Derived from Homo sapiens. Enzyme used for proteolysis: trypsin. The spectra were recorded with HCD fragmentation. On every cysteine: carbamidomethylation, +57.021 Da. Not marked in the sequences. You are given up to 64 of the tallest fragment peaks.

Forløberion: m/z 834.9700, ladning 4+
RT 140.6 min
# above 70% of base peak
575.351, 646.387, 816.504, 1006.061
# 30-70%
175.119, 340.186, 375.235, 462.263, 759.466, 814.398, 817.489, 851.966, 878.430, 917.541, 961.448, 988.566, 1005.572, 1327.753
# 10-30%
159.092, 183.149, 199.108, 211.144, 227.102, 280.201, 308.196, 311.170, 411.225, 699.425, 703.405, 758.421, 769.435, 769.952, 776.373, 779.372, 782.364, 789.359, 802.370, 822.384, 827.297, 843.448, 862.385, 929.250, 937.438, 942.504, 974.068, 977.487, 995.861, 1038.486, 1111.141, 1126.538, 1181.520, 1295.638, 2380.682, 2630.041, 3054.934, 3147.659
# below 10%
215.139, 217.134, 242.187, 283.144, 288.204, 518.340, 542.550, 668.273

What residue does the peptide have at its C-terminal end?
Arginine, i.e. R.

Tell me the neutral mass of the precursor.
From (m/z − 1.00728) × 4 we get 3335.851 Da.

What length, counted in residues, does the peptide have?
It contains 31 residues.

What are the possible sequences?
LKELTLEDLKITGTM(+15.99)PPLPLEATGLALSSLR [secure]

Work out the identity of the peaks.
175.119 [y1+] | 288.204 [y2+] | 375.235 [y3+] | 462.263 [y4+] | 575.351 [y5+] | 646.387 [y6+] | 759.466 [y7+] | 816.504 [y8+] | 917.541 [y9+] | 988.566 [y10+] | 1327.753 [y13+] | 242.187 [b2+] | 942.504 [b8+] | 699.425 [b12++] | 851.966 [b15++] | 1005.572 [b18++] | 769.435 [b14-H2O++] | 769.952 [b14-NH3++] | 843.448 [b15-NH3++] | 183.149 [int. PL-CO] | 211.144 [int. PL] | 215.139 [int. LT] | 308.196 [int. PPL] | 340.186 [int. PLE] | 411.225 [int. PLEA]

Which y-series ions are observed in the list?
y1, y2, y3, y4, y5, y6, y7, y8, y9, y10 and y13.

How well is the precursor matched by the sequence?
From the calculated m/z, 834.9729, an error of -3.5 ppm follows.